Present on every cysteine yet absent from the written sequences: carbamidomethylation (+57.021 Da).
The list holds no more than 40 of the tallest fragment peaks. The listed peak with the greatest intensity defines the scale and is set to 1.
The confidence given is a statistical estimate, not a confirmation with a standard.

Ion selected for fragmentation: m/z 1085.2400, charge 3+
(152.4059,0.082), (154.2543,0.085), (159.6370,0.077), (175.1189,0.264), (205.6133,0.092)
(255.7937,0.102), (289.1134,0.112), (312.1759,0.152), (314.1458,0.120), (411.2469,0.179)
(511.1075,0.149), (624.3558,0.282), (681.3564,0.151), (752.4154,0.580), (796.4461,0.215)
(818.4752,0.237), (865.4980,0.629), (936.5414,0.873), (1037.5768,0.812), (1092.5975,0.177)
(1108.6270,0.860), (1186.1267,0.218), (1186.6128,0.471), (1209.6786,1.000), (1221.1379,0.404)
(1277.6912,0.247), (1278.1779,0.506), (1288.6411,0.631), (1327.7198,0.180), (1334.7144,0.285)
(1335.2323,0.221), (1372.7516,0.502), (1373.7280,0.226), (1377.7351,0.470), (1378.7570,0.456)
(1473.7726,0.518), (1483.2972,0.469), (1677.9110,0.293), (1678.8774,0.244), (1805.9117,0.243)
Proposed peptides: {"SSNPLSLLASVHQLQGFTYTATAIQNVVHR with an M+1 precursor": "80%", "SSNPLSLLASVHQ[Deamidated]LQGFTYTATAIQNVVHR": "10%"}
The 1 Da shift has two readings: isotope or deamidation.
Assigned peaks for the leading candidate:
175.1189,y(1)
312.1759,y(2)
411.2469,y(3)
624.3558,y(5)
752.4154,y(6)
865.4980,y(7)
936.5414,y(8)
1037.5768,y(9)
1108.6270,y(10)
1209.6786,y(11)
1372.7516,y(12)
1473.7726,y(13)
1805.9117,y(16)
1221.1379,y(22)²⁺
1277.6912,y(23)²⁺
1377.7351,y(25)²⁺
289.1134,b(3)
1334.7144,b(13)
681.3564,b(7)-H2O

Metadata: The sample material stems from Homo sapiens. Conditions of this sample: material: monocyte culture supernatant (secretome); method: SDS-PAGE in-gel digest, nanoLC-MS/MS Q Exactive HCD, label-free. For digestion, trypsin was used. The experiment used HCD for fragmentation.